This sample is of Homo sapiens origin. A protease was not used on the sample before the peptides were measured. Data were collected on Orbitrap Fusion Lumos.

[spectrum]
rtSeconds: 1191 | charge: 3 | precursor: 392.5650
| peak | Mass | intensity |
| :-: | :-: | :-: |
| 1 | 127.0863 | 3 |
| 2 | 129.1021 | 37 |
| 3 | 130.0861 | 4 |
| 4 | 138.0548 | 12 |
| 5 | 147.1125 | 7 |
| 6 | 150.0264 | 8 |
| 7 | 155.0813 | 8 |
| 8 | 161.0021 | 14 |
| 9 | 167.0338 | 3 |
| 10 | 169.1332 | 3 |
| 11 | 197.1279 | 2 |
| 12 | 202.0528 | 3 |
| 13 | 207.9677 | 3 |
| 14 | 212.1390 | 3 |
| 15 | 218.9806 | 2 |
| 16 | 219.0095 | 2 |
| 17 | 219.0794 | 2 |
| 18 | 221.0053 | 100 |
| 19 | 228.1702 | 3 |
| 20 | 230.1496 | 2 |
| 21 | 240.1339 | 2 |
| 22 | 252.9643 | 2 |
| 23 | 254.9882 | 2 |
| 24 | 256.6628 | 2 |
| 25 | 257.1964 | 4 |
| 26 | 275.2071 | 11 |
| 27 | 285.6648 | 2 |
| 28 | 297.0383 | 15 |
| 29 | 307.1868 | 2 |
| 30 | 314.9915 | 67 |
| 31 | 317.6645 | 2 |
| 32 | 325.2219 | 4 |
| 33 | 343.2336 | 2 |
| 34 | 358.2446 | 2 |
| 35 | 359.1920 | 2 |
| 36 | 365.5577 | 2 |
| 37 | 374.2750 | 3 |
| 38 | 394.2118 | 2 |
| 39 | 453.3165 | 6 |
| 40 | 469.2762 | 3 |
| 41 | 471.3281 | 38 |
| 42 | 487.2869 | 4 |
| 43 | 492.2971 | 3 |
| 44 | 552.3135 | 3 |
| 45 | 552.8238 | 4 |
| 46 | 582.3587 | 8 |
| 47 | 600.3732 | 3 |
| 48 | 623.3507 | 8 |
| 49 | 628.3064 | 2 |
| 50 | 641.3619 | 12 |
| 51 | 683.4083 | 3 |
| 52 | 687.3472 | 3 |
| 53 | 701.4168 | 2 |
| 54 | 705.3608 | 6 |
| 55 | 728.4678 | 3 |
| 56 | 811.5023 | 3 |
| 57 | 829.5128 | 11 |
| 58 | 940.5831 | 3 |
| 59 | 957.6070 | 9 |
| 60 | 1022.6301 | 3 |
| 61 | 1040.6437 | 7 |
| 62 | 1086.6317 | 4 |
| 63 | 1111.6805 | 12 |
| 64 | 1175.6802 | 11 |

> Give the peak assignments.
147.1125: y_1, 275.2071: y_2, 374.2750: y_3, 471.3281: y_4, 600.3732: y_5, 728.4678: y_6, 829.5128: y_7, 957.6070: y_8, 552.8238: y_9 2+, 219.0794: b_2, 705.3608: b_6, 129.1021: y_1-H2O, 130.0861: y_1-NH3, 257.1964: y_2-H2O, 453.3165: y_4-H2O, 582.3587: y_5-H2O, 811.5023: y_7-H2O, 940.5831: y_8-NH3, 1040.6437: y_9-CH4SO, 1086.6317: y_9-H2O, 155.0813: b_2-CH4SO, 641.3619: b_6-CH4SO, 687.3472: b_6-H2O, 1175.6802: precursor, 325.2219: internal-PVK, 358.2446: internal-KTK, 359.1920: internal-TKE, 487.2869: internal-KTKE

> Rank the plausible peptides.
1) AM(ox)KTKEPVKK: 99%

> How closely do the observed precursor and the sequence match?
The calculated m/z comes out at 392.5654, for an error of -1.0 ppm.

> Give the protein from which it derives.
Heterogeneous nuclear ribonucleoprotein D0 (HNRNPD, Q14103), residues 174 to 183.

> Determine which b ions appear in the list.
b2 and b6.

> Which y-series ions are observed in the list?
y1, y2, y3, y4, y5, y6, y7, y8 and y9.